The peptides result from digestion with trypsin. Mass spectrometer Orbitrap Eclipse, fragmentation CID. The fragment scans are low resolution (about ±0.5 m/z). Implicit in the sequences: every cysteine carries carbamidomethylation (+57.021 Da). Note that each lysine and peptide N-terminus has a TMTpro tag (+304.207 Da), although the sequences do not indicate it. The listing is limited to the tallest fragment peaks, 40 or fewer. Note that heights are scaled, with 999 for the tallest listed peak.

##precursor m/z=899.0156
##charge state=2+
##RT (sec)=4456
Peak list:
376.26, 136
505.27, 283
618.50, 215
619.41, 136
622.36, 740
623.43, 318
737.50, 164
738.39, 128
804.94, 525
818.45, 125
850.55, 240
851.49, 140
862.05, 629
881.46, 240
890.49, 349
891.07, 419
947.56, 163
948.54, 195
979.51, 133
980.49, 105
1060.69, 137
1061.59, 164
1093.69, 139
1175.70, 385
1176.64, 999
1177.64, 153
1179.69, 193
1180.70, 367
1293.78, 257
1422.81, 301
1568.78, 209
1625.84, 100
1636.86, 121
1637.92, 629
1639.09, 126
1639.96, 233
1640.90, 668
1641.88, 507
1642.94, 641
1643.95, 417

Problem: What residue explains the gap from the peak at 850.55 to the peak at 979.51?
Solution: For a gap of 128.96, the match is glutamate (E), with residue mass 129.04.

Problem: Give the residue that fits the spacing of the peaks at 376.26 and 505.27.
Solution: The distance between the peaks is 129.01, which fits the residue mass of glutamate (E), 129.04.

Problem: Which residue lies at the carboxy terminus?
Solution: G, that is, glycine.

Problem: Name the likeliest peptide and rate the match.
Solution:
* AEISLELDKNG (99%)

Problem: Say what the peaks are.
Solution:
b1: 376.26
b2: 505.27
b3: 618.50
y3: 622.36
y3 isotope: 623.43
y4: 737.50
b5: 818.45
y5: 850.55
y5 isotope: 851.49
prec-H2O²⁺: 890.49
b6: 947.56
y6: 979.51
y6 isotope: 980.49
b7: 1060.69
b8: 1175.70
y8: 1179.69